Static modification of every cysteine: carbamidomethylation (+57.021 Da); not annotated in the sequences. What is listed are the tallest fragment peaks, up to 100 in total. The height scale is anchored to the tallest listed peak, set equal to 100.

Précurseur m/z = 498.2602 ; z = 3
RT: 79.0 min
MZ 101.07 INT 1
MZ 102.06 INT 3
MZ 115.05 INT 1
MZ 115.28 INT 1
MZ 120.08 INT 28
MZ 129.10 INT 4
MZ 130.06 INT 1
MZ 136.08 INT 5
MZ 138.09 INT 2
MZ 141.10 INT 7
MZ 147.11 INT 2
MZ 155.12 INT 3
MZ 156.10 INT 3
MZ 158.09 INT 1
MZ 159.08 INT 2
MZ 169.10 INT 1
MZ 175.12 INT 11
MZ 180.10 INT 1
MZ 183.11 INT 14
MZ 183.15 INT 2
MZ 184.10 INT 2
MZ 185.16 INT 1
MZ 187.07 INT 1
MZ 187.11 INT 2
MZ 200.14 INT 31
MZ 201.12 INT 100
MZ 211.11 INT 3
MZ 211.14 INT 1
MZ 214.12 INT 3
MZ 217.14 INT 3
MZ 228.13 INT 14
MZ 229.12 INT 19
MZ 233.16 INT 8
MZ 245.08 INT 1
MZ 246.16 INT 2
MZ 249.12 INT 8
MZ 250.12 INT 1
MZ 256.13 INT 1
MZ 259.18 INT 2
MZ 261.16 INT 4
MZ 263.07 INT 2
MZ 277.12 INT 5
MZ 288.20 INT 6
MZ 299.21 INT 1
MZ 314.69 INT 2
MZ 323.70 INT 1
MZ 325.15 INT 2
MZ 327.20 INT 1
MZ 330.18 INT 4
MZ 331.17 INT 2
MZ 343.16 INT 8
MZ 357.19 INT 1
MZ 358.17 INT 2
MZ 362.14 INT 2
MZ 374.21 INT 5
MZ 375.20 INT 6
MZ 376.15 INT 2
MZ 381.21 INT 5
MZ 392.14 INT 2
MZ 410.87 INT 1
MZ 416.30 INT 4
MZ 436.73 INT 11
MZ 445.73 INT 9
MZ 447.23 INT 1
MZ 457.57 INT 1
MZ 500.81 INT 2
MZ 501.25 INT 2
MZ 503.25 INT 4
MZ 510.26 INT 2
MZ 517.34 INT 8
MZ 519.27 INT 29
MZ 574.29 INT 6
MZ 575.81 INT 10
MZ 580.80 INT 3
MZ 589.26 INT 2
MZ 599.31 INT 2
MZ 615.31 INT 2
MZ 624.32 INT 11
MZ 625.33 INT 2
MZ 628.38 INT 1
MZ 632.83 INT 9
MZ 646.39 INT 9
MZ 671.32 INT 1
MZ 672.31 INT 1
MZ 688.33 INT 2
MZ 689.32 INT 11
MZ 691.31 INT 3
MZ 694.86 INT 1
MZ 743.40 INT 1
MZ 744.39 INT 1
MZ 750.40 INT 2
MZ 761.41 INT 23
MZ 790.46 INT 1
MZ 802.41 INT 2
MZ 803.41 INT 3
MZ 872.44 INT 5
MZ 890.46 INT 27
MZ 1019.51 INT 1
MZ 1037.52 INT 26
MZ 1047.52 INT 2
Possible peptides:
1) DLNLFEDETKLR, 0.99
Theoretical neutral mass: 1491.7569 Da
Backbone bonds with an ion: 10 of 11
Observed mass: 1491.759 Da
Fragment matches:
mz,ion
102.06,imm(E)
120.08,imm(F)
158.09,y(1)-NH3
175.12,y(1)
200.14,y(3)-NH3(2+)
201.12,a(2)
211.11,b(2)-H2O
228.13,int LN
229.12,b(2)
233.16,int LF-CO
245.08,int ED
249.12,int FE-CO
259.18,y(4)(2+)
261.16,int LF
277.12,int FE
288.20,y(2)
314.69,y(5)-H2O(2+)
323.70,y(5)(2+)
325.15,b(3)-H2O
343.16,b(3)
375.20,int NLF
381.21,y(6)(2+)
392.14,int FED
416.30,y(3)
436.73,y(7)-H2O(2+)
445.73,y(7)(2+)
510.26,y(8)-H2O(2+)
517.34,y(4)
519.27,y(8)(2+)
575.81,y(9)(2+)
624.32,y(10)-NH3(2+)
628.38,y(5)-H2O
632.83,y(10)(2+)
646.39,y(5)
743.40,y(6)-H2O
744.39,y(6)-NH3
761.41,y(6)
872.44,y(7)-H2O
890.46,y(7)
1019.51,y(8)-H2O
1037.52,y(8)
Likely also present: GGVIM(+15.99)DVIDAEQAR, charge 3, m/z 497.25; its peaks: b(2) 115.05, b(3) 214.12, y(2) 246.16, b(4) 327.20, y(3) 374.21, y(4) 503.25, y(5) 574.29, b(6) 589.26, b(7) 688.33, y(6) 689.32

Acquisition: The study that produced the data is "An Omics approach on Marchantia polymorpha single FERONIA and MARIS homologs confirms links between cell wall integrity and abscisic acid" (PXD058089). Organism of origin: Marchantia polymorpha. The sample: run type: fraction series; material: thallus with rhizoids; pooled conditions: Tak-1, Tak-2, Mpfer-1, Mpmri-1; extract: strong cation exchange fractionation; fraction: SCX fraction 8. Protease used: trypsin. These are HCD spectra acquired on Q Exactive Plus.